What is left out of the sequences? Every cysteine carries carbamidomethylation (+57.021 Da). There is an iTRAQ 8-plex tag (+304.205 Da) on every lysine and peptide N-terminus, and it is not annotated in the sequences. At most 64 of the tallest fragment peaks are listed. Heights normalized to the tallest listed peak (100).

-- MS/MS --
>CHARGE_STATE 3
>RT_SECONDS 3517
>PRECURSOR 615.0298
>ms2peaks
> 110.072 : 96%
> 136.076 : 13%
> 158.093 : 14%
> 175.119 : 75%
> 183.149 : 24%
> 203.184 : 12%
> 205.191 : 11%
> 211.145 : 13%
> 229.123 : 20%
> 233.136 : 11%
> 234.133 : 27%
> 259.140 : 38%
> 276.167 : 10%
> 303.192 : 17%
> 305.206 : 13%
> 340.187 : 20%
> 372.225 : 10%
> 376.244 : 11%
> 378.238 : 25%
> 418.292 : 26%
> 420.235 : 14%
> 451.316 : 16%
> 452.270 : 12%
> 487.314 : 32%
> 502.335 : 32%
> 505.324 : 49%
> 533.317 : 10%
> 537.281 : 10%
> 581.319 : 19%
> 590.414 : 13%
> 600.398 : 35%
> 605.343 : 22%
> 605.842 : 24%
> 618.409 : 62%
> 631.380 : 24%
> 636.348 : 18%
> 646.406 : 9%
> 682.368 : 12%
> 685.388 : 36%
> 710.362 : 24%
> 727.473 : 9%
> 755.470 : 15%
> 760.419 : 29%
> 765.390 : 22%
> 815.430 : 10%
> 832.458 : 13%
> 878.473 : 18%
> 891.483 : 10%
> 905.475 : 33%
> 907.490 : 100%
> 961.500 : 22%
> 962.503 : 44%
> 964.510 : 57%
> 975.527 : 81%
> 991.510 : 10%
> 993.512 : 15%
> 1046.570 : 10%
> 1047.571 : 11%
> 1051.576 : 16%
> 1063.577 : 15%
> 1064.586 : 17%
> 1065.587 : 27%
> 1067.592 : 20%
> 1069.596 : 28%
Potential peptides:
1. LSIHLPLEVAYQR: near certain
Mods: only the fixed ones; Molecular formula: C78[13C]7H139N22[15N]O22; Theoretical neutral mass: 1842.0670 Da; Mass error: +0.3 ppm; Matched intensity: 40%; Backbone bonds with an ion: 10 of 12; Order taken from the database: A10-Q12
Explained peaks: 175.119 is y1 | 537.281 is y4 | 636.348 is y5 | 765.390 is y6 | 878.473 is y7 | 975.527 is y8 | 418.292 is b1 | 505.324 is b2 | 618.409 is b3 | 755.470 is b4 | 378.238 is b4++ | 158.093 is y1-NH3 | 487.314 is b2-H2O | 600.398 is b3-H2O | 590.414 is a3 | 727.473 is a4 | 340.187 is int. PLE | 110.072 is imm. H | 136.076 is imm. Y

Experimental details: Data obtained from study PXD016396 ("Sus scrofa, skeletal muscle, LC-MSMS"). The sample was taken from Sus scrofa domesticus. Experimental condition: run type: fraction series; strain: Duroc x Landrace x Large White crossbred; material: longissimus dorsi skeletal muscle; multiplexed diets: control (1.31% lysine), lysine deficiency (0.83% lysine), lysine rescue, pooled reference; fraction: 12. The digestion used trypsin. These are HCD spectra acquired on Orbitrap Fusion.